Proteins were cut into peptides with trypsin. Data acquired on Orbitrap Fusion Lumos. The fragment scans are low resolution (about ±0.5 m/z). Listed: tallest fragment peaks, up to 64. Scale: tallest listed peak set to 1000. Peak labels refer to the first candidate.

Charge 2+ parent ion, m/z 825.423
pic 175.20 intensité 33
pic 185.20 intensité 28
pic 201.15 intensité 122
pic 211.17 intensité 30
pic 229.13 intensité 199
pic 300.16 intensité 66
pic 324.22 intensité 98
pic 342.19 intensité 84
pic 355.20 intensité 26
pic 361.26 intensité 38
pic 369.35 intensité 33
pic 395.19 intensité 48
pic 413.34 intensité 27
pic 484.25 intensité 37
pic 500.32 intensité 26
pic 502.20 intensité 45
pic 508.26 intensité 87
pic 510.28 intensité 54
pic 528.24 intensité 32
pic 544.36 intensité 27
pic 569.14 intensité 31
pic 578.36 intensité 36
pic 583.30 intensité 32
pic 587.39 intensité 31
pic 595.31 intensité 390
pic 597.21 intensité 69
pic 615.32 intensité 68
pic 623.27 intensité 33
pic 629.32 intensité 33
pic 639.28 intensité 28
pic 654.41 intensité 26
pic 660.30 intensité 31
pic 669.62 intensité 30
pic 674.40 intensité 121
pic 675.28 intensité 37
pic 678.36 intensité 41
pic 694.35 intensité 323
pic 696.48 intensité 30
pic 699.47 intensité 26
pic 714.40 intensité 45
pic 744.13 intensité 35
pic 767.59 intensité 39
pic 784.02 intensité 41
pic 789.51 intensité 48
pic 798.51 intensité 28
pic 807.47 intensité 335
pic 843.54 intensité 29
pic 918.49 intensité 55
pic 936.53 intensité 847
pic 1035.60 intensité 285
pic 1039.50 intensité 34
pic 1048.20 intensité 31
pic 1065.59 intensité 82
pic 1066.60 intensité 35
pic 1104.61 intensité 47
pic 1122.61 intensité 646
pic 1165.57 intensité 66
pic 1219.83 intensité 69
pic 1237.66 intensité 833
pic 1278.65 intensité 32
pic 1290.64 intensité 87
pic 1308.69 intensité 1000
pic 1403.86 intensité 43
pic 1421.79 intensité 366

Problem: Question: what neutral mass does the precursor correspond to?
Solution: Using (m/z − 1.00728) × 2, the mass is 1648.831 Da.

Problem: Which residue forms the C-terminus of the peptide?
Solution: R, that is, arginine.

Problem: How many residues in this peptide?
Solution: Number of residues: 15.

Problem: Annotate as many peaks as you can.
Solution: y1 = 175.20; a2 = 201.15; b2-H2O = 211.17; b2 = 229.13; b3-H2O = 324.22; b3 = 342.19; y3 = 361.26; b4 = 413.34; a5 = 500.32; y4 = 508.26; b5-H2O = 510.28; b5 = 528.24; y5-NH3 = 578.36; a6 = 587.39; y5 = 595.31; b6 = 615.32; y6 = 694.35; b7-H2O = 696.48; b7 = 714.40; y7-H2O = 789.51; y7 = 807.47; b8 = 843.54; y8-H2O = 918.49; y8 = 936.53; y9 = 1035.60; y10-H2O = 1104.61; y10 = 1122.61; y11 = 1237.66; y12-H2O = 1290.64; y12 = 1308.69; y13 = 1421.79

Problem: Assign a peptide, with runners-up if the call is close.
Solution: EVIADSVELVSFGER
Posterior probability: 0.99
Next best: n/a